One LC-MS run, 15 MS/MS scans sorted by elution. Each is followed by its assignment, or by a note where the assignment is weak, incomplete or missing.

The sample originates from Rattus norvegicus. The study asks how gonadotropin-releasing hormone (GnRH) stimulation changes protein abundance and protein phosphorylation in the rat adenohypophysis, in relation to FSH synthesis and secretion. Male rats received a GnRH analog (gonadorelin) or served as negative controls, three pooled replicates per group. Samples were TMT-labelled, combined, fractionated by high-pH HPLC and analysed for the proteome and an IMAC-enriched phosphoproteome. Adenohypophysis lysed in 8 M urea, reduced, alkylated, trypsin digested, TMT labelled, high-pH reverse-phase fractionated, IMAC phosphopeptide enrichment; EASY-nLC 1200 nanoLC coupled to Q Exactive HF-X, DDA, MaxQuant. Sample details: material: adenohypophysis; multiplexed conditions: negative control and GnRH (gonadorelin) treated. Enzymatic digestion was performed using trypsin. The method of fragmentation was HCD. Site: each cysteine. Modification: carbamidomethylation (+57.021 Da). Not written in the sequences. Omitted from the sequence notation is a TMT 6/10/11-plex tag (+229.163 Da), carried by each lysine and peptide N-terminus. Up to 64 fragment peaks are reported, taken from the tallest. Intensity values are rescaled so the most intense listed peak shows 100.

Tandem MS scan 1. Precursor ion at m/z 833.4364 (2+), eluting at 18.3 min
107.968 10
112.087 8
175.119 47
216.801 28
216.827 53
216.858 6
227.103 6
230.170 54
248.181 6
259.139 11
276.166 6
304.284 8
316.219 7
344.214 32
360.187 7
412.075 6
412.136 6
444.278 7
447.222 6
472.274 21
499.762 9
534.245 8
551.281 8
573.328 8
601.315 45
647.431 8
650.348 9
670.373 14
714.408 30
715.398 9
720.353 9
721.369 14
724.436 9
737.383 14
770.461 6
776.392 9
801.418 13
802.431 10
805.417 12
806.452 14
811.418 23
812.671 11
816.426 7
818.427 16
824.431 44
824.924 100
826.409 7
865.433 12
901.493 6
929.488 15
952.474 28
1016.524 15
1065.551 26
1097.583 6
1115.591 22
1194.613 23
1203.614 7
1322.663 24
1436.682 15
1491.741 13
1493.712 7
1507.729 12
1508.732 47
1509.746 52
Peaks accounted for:
175.119  y1
276.166  y2
551.281  y5
650.348  y6
737.383  y7
865.433  y8
952.474  y9
1065.551  y10
1194.613  y11
1322.663  y12
344.214  b1
472.274  b2
601.315  b3
714.408  b4
801.418  b5
929.488  b6
1016.524  b7
1115.591  b8
1491.741  b12
259.139  y2-NH3
360.187  y3-NH3
447.222  y4-NH3
534.245  y5-NH3
720.353  y7-NH3
1097.583  b8-H2O
316.219  a1
444.278  a2
573.328  a3
901.493  a6
824.431  prec-H2O 2+
824.924  prec-NH3 2+
112.087  imm. R-NH3
230.170  cleaved tag
Suggested sequence: NQELSQSVSSTTR
Est. probability: 0.99
Explained intensity: 60% | Neutral mass: 1664.858 Da

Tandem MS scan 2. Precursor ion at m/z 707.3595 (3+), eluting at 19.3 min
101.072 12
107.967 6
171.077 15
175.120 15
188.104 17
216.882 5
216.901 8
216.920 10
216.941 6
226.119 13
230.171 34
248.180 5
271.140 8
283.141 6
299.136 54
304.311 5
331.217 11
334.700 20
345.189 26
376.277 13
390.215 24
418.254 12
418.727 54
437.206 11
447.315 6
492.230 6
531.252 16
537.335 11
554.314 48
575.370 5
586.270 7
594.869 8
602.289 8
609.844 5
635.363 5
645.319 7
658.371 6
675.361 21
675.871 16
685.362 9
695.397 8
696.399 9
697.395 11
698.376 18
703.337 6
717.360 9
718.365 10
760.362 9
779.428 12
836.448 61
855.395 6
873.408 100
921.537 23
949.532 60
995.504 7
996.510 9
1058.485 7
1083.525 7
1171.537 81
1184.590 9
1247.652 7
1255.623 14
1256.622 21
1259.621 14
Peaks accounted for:
175.120  y1
345.189  y3
531.252  y5
602.289  y6
703.337  y7
760.362  y8
873.408  y9
437.206  y9 2+
1058.485  y11
1171.537  y12
586.270  y12 2+
554.314  b4
779.428  b6
836.448  b7
949.532  b8
1247.652  b11
855.395  y9-H2O
492.230  y10-H2O 2+
921.537  a8
171.077  internal-P[+15.9949]G
226.119  internal-PQ
283.141  internal-GPQ
299.136  internal-P[+15.9949]GQ
101.072  imm. Q
230.171  cleaved tag
Suggested sequence: GPP[+15.9949]GPQGLP[+15.9949]GQP[+15.9949]GTAGEP[+15.9949]GR
Est. probability: 0.70
Neutral mass: 2119.057 Da

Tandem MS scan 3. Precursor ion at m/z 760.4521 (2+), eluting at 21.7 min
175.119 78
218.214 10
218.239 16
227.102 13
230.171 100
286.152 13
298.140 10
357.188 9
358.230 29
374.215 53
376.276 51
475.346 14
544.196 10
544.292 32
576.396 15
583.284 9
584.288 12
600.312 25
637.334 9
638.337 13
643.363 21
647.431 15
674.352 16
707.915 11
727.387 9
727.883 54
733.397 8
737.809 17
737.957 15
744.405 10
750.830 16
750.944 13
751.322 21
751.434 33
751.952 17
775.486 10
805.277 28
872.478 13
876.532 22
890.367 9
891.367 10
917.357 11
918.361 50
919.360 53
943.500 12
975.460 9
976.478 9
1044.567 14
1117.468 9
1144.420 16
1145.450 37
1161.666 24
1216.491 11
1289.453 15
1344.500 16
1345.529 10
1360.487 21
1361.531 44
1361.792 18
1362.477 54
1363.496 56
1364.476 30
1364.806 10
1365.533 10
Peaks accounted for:
376.276  y1
475.346  y2
576.396  y3
647.431  y4
775.486  y5
876.532  y6
1161.666  y9
358.230  b1
544.292  b3
643.363  b4
744.405  b5
872.478  b6
943.500  b7
1044.567  b8
727.387  b5-NH3
750.944  prec-H2O 2+
751.434  prec-NH3 2+
230.171  cleaved tag
Suggested sequence: QGEVTQATVK as its M+1 isotope
Est. probability: 0.99
Explained intensity: 30% | Neutral mass: 1518.890 Da (M+1 peak)

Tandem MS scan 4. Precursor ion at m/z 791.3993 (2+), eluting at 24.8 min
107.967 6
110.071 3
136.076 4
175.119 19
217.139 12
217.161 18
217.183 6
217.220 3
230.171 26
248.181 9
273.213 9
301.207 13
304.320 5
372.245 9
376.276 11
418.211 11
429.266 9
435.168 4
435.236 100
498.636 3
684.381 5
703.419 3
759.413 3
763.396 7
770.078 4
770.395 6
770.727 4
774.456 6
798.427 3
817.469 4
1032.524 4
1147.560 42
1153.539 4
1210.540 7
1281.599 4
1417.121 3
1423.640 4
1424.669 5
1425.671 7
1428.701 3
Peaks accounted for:
175.119  y1
435.236  y3
1153.539  y10
1210.540  y11
1281.599  y12
301.207  b1
372.245  b2
429.266  b3
684.381  b6
798.427  b7
1032.524  b9
1147.560  b10
418.211  y3-NH3
273.213  a1
136.076  imm. Y
230.171  cleaved tag
Suggested sequence: AAGPASNYADPYR
Est. probability: 0.99
Explained intensity: 65% | Neutral mass: 1580.784 Da

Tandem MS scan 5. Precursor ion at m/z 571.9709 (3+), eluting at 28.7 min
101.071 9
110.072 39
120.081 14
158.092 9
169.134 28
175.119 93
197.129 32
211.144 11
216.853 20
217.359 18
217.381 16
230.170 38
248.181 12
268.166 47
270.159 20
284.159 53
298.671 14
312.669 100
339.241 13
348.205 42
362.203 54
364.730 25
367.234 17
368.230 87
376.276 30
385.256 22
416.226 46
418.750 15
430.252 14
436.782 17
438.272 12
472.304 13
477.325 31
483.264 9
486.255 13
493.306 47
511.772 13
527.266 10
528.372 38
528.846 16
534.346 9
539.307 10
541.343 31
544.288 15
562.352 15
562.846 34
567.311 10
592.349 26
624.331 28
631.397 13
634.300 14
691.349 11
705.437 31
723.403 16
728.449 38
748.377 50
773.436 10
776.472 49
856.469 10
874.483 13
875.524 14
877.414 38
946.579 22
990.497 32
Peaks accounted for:
175.119  y1
416.226  y4
544.288  y5
691.349  y6
748.377  y7
877.414  y8
990.497  y9
430.252  b2
567.311  b3
284.159  b3 2+
624.331  b4
312.669  b4 2+
723.403  b5
362.203  b5 2+
418.750  b6 2+
483.264  b7 2+
511.772  b8 2+
158.092  y1-NH3
101.071  imm. Q
110.072  imm. H
120.081  imm. F
230.170  cleaved tag
Suggested sequence: EAHGVLEGFQPSGR as its M+1 isotope
Est. probability: 0.99
Explained intensity: 42% | Neutral mass: 1712.891 Da (M+1 peak)

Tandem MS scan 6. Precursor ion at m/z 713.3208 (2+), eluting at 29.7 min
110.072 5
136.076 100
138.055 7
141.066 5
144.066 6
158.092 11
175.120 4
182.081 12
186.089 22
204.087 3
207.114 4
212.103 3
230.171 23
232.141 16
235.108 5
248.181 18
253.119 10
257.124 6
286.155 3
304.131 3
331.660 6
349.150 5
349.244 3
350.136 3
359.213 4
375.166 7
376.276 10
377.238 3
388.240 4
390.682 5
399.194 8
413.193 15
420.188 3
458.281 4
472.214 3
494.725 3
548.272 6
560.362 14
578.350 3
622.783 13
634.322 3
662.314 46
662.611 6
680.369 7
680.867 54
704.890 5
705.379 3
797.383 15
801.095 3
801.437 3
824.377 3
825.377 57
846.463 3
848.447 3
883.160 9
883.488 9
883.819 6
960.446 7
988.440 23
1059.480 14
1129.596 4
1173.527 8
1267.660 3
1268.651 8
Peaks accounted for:
182.081  y1
253.119  y2
388.240  b2
548.272  b3
662.314  b4
825.377  b5
988.440  b6
1059.480  b7
1173.527  b8
235.108  y2-H2O
349.150  y3-H2O
350.136  y3-NH3
420.188  y4-H2O
634.322  a4
797.383  a5
960.446  a6
158.092  internal-AN-CO
186.089  internal-AN
257.124  internal-ANA
136.076  imm. Y
230.171  cleaved tag
Suggested sequence: GTCNYYANAY
Est. probability: 0.99
Explained intensity: 56% | Neutral mass: 1424.627 Da

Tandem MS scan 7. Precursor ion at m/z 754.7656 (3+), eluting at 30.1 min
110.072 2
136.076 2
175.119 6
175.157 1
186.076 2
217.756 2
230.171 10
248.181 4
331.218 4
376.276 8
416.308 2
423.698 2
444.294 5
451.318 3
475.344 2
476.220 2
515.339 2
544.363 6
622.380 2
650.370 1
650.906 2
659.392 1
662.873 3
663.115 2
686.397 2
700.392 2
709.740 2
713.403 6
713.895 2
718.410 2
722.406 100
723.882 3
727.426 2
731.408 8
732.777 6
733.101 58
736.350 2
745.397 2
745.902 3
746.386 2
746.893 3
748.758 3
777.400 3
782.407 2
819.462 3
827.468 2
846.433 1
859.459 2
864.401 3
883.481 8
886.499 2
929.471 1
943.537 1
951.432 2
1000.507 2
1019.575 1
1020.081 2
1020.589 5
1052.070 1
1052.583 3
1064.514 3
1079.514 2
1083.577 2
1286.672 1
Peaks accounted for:
376.276  y1
544.363  y3
451.318  y4 2+
650.906  y8 2+
886.499  y12 2+
859.459  b11 2+
733.101  prec-CH4SO 3+
748.758  prec-NH3 3+
230.171  cleaved tag
Suggested sequence: M[+15.9949]LENVEVNGEKPAK as its M+1 isotope
Est. probability: 0.40
Neutral mass: 2261.275 Da (M+1 peak)

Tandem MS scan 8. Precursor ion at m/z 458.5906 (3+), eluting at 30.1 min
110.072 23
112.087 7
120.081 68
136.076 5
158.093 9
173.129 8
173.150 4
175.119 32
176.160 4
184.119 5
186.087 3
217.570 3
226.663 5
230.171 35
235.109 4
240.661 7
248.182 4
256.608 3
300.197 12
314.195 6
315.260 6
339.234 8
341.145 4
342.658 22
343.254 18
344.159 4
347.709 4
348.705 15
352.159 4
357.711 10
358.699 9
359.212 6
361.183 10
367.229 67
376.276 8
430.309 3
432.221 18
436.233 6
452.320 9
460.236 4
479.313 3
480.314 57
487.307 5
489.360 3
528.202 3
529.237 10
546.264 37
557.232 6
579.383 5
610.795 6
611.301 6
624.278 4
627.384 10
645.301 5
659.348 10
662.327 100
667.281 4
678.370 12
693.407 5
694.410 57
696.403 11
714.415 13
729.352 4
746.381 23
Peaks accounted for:
175.119  y1
361.183  y3
432.221  y4
546.264  y5
659.348  y6
746.381  y7
367.229  b1
184.119  b1 2+
480.314  b2
240.661  b2 2+
627.384  b3
314.195  b3 2+
714.415  b4
357.711  b4 2+
158.093  y1-NH3
344.159  y3-NH3
529.237  y5-NH3
729.352  y7-NH3
696.403  b4-H2O
348.705  b4-H2O 2+
339.234  a1
452.320  a2
186.087  internal-NA
235.109  internal-FS
110.072  imm. H
112.087  imm. R-NH3
120.081  imm. F
230.171  cleaved tag
Suggested sequence: HLFSLNAGER as its M+1 isotope
Est. probability: 0.99
Explained intensity: 58% | Neutral mass: 1372.750 Da (M+1 peak)

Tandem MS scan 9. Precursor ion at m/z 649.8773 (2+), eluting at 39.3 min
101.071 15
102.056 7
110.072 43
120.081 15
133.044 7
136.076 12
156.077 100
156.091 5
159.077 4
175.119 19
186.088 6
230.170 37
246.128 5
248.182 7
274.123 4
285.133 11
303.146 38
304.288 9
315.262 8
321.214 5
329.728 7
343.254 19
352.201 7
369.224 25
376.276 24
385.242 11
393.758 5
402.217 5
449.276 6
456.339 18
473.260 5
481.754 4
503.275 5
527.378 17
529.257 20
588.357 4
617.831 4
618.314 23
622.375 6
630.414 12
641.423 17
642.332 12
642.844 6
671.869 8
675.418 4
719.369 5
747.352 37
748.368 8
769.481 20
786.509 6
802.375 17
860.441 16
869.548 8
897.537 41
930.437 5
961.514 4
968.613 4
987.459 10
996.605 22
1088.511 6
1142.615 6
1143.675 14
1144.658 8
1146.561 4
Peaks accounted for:
156.077  y1
303.146  y2
402.217  y3
343.254  b1
456.339  b2
527.378  b3
641.423  b4
769.481  b5
897.537  b6
996.605  b7
1143.675  b8
285.133  y2-H2O
315.262  a1
869.548  a6
968.613  a7
186.088  internal-AN
101.071  imm. Q
110.072  imm. H
120.081  imm. F
230.170  cleaved tag
Suggested sequence: LLANQQVFH
Est. probability: 0.99
Explained intensity: 53% | Neutral mass: 1297.740 Da

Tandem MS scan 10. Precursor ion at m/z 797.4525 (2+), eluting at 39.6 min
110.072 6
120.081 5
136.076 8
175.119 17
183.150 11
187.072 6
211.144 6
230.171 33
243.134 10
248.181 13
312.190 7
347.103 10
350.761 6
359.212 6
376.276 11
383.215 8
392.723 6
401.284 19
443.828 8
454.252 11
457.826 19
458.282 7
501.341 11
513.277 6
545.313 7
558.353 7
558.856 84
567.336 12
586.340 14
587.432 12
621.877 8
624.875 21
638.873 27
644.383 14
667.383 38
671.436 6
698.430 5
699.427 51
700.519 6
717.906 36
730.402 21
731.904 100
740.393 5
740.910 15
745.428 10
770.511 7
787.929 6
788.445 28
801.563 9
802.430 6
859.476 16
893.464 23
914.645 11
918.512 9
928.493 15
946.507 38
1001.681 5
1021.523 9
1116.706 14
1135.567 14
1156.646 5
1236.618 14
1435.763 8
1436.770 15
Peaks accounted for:
587.432  b1
700.519  b2
801.563  b3
914.645  b4
1001.681  b5
501.341  b5 2+
1116.706  b6
558.856  b6 2+
638.873  b7 2+
667.383  b8 2+
731.904  b9 2+
243.134  y2-H2O
788.445  prec-H2O 2+
347.103  internal-CGQ[+0.9840]
230.171  cleaved tag
Suggested sequence: KITISDCGQ[+0.9840]L
Est. probability: 0.99
Explained intensity: 40% | Neutral mass: 1592.890 Da

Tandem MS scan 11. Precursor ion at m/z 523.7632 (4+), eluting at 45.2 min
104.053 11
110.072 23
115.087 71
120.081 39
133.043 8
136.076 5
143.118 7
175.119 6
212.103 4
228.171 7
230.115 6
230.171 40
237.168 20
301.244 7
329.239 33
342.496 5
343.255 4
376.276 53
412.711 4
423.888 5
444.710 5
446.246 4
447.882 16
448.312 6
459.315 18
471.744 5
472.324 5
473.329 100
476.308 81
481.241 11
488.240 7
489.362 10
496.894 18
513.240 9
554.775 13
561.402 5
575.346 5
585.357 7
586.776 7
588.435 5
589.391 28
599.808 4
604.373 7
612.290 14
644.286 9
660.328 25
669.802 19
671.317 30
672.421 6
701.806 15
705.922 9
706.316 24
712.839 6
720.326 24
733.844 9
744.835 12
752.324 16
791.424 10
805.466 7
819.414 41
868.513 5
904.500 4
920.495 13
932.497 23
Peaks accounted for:
376.276  y1
473.329  y2
237.168  y2 2+
604.373  y3
444.710  y5 2+
513.240  y6 2+
342.496  y6 3+
586.776  y7 2+
644.286  y8 2+
701.806  y9 2+
752.324  y10 2+
329.239  b1
476.308  b2
589.391  b3
805.466  b5
920.495  b6
671.317  b9 2+
744.835  b10 2+
412.711  y5-CH4SO 2+
481.241  y6-CH4SO 2+
554.775  y7-CH4SO 2+
612.290  y8-CH4SO 2+
669.802  y9-CH4SO 2+
720.326  y10-CH4SO 2+
301.244  a1
448.312  a2
561.402  a3
104.053  imm. M
110.072  imm. H
120.081  imm. F
230.171  cleaved tag
Suggested sequence: VFITDDFHDM[+15.9949]MPK and a sodium ion in place of a proton (+21.982 Da), position not fixed by the fragments
Est. probability: 0.90
Neutral mass: 2091.024 Da

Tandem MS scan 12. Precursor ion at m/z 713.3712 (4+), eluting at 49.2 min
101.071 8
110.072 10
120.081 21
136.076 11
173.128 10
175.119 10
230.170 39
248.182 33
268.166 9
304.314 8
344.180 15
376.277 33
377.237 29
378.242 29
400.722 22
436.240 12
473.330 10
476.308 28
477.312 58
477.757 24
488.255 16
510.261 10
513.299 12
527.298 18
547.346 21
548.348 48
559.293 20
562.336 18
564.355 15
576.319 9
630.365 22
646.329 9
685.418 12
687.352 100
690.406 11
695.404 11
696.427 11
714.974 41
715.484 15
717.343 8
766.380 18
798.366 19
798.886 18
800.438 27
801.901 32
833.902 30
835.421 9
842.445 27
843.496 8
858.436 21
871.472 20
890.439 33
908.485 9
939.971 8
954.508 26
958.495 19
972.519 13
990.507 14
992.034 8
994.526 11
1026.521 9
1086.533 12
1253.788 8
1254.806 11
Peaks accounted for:
175.119  y1
488.255  b2
559.293  b3
687.352  b4
800.438  b5
871.472  b6
972.519  b7
954.508  b7-H2O
101.071  imm. Q
110.072  imm. H
136.076  imm. Y
230.170  cleaved tag
Suggested sequence: EEAQLATVLAYALSSHCPEM[+15.9949]RAR as its M+2 isotope
Est. probability: 0.70
Runners-up: EEAQLATVLAYALSSHCP[+15.9949]EMRAR as its M+2 isotope, 0.10
Neutral mass: 2849.456 Da (M+2 peak)

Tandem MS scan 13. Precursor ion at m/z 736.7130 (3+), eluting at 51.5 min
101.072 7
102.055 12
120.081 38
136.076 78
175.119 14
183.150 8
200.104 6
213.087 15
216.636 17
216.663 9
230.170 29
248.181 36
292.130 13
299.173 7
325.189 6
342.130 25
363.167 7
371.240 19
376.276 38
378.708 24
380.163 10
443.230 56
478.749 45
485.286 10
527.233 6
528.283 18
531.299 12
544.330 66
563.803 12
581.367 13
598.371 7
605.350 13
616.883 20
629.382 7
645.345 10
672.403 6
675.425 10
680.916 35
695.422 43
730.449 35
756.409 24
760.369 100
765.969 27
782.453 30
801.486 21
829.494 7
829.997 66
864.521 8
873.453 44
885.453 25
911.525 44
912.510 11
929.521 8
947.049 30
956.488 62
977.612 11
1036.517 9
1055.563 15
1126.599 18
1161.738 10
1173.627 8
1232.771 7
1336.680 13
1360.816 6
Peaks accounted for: no assignments
Suggested sequence: no confident match
Neutral mass: 2207.117 Da

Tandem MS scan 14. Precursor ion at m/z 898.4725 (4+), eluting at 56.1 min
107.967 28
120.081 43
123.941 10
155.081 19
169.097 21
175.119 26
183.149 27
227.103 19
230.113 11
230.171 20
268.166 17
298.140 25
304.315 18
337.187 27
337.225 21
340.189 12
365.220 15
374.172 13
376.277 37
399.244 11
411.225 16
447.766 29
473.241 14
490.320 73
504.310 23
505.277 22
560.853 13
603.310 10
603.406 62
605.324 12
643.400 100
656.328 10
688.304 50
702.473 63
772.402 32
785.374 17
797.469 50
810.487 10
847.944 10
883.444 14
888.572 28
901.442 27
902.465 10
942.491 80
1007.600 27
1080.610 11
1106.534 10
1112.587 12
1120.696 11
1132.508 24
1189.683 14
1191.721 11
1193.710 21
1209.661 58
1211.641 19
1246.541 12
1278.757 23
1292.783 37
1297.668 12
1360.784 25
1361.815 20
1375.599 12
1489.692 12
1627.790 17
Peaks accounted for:
175.119  y1
603.310  y5
942.491  y8
1112.587  y10
1209.661  y11
605.324  y11 2+
1627.790  y15
643.400  b4
797.469  b6
1007.600  b8
1120.696  b9
1191.721  b10
1278.757  b11
268.166  internal-GPI
340.189  internal-PIE
365.220  internal-PGPI
120.081  imm. F
230.171  cleaved tag
Suggested sequence: AITQPGPILASPLN[+0.9840]NFVDESSPGLPIEEALDR
Est. probability: 0.40
Runners-up: AITQPGPILASPLNN[+0.9840]FVDESSPGLPIEEALDR, 0.40; AITQPGPILASPLNNFVDESSPGLPIEEALDR as its M+1 isotope, 0.10
Neutral mass: 3589.861 Da

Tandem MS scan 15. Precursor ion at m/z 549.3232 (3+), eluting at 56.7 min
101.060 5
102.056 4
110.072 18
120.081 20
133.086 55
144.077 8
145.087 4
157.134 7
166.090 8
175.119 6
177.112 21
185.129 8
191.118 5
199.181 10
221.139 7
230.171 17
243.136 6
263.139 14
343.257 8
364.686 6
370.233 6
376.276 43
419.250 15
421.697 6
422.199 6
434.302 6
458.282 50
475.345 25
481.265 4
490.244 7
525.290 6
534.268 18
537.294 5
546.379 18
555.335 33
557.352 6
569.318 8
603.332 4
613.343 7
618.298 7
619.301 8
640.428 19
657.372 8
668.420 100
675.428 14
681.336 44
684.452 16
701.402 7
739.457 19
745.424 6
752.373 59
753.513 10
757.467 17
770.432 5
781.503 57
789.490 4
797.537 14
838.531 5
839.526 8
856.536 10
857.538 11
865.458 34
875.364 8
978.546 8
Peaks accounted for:
263.139  y2
534.268  y4
681.336  y5
752.373  y6
865.458  y7
978.546  y8
343.257  b1
458.282  b2
555.335  b3
668.420  b4
781.503  b5
481.265  y8-NH3 2+
640.428  a4
753.513  a5
157.134  internal-IA-CO
185.129  internal-IA
490.244  internal-AFDR
120.081  imm. F
230.171  cleaved tag
Suggested sequence: LDPLIIAFDRPF
Est. probability: 0.99
Explained intensity: 51% | Neutral mass: 1644.948 Da